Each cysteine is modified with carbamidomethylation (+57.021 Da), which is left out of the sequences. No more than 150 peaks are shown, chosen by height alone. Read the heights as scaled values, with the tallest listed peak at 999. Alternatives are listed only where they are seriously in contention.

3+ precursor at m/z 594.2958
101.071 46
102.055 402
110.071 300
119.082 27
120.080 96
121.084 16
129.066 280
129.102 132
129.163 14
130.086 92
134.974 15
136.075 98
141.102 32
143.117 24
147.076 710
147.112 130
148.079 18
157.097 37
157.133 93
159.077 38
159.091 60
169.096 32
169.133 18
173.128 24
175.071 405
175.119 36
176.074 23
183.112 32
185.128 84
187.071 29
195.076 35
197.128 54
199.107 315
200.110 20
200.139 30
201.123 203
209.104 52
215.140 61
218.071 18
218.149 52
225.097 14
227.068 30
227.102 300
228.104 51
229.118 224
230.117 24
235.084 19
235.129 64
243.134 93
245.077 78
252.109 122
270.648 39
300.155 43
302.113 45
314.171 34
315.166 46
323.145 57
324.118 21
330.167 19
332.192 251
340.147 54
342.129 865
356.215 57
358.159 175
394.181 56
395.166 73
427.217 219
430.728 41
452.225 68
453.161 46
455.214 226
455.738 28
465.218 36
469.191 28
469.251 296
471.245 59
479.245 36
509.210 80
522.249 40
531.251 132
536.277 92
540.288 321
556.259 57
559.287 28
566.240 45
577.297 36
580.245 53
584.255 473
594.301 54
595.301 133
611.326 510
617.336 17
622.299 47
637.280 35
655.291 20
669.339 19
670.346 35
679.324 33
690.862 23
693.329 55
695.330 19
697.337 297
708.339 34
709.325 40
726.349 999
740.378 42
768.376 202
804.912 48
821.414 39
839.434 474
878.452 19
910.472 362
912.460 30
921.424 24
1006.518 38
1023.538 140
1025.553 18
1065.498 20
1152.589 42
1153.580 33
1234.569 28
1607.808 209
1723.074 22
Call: SSPEDIELALDAAHNAK (0.99)
PTMs: none
Error: +0.9 ppm
Share of listed intensity explained: 75%
Backbone bonds with an ion: 12 of 16
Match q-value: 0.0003
Order not shown by the fragments: P3-E4, D5-I6, E7-L8
Ion assignments: 102.055 (imm(E)), 110.071 (imm(H)), 129.102 (y1-H2O), 130.086 (y1-NH3), 147.076 (a2), 147.112 (y1), 148.079 (a2 isotope), 157.133 (internal-LA-CO), 159.077 (internal-DA-CO), 175.071 (b2), 176.074 (b2 isotope), 185.128 (internal-LA), 187.071 (internal-DA), 199.107 (internal-PE-CO), 200.110 (internal-PE-CO isotope), 200.139 (y2-H2O), 201.123 (y2-NH3), 209.104 (internal-AH), 215.140 (internal-IE-CO), 218.149 (y2), 227.068 (internal-ED-H2O), 227.102 (internal-PE), 228.104 (internal-PE isotope), 229.118 (internal-DI), 235.129 (y4^2), 243.134 (internal-IE), 245.077 (internal-ED), 252.109 (internal-HN), 270.648 (y5^2), 300.155 (internal-ALD), 314.171 (internal-ELA), 315.166 (y3-NH3), 323.145 (internal-AHN), 324.118 (internal-PED-H2O), 332.192 (y3), 340.147 (internal-EDI-H2O), 342.129 (internal-PED), 356.215 (internal-IEL), 358.159 (internal-EDI), 394.181 (internal-AAHN), 395.166 (internal-DAAH), 452.225 (y4-NH3), 455.214 (internal-PEDI), 455.738 (y9^2), 469.251 (y4), 471.245 (internal-DIEL), 540.288 (y5), 584.255 (internal-PEDIE), 611.326 (y6), 690.862 (y13^2), 697.337 (internal-PEDIEL), 708.339 (y7-H2O), 709.325 (y7-NH3), 726.349 (y7), 839.434 (y8), 910.472 (y9), 1152.589 (y11)

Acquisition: The proteins underwent trypsin digestion. Data acquired on Q Exactive. Processing: isotope clusters collapsed and converted to charge 1; other peaks left as measured.